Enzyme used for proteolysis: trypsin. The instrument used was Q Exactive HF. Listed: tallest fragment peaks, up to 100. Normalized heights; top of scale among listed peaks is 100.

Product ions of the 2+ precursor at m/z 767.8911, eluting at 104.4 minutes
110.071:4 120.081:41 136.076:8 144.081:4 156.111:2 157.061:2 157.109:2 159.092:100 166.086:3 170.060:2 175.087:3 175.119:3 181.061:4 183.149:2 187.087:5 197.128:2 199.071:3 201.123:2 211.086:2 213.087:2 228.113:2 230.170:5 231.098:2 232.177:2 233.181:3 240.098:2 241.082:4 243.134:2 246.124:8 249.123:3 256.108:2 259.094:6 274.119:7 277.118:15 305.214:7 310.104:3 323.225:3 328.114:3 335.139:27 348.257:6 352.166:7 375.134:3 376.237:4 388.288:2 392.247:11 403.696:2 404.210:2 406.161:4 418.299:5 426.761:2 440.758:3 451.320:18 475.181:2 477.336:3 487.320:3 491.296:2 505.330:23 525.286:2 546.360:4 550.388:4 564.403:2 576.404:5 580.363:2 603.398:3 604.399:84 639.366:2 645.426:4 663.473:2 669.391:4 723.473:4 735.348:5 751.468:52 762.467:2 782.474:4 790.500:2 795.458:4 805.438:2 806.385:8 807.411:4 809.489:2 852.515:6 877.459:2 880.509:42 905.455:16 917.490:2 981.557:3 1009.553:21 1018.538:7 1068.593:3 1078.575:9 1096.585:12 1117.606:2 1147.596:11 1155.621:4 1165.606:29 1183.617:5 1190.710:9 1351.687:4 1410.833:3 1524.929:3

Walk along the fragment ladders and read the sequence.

The neutral mass is 1533.768 Da for the 2+ precursor at m/z 767.8911.

b series, reading in from the N-terminus, initial value a proton (1.007):
b1 392.247: +391.240 = S with the terminal +304.21
b2 505.330: +113.083 = L/I
b3 604.399: +99.069 = V
b4 751.468: +147.069 = F
b5 880.509: +129.041 = E
b6 1009.553: +129.044 = E
b7 1096.585: +87.032 = S
b8 1183.617: +87.032 = S
Step from the final b ion to the whole peptide (MH+ - H2O): 333.15 = tentatively F + W, order unknown

What the steps support is [TMTpro]-SLVFEESS<gap 333.15>; they leave the rest open. I and L are not distinguished.

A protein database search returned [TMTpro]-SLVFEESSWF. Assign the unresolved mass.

- WF: calculated 333.148, observed 333.15
The peptide's calculated mass is 1533.768 Da.

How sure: 99%
Peak identities: 166.086 y1, 352.166 y2, 392.247 b1, 505.330 b2, 604.399 b3, 751.468 b4, 880.509 b5, 1009.553 b6, 1096.585 b7, 1183.617 b8, 487.320 b2-H2O, 1078.575 b7-H2O, 1165.606 b8-H2O, 1351.687 b9-H2O, 477.336 a2, 576.404 a3, 723.473 a4, 852.515 a5, 981.557 a6, 1068.593 a7, 1155.621 a8, 231.098 int(EE-CO), 241.082 int(EE-H2O), 246.124 int(SW-CO), 249.123 int(FE-CO), 256.108 int(SW-H2O), 259.094 int(EE), 274.119 int(SW), 277.118 int(FE), 406.161 int(FEE), 120.081 F immonium, 159.092 W immonium, 305.214 whole tag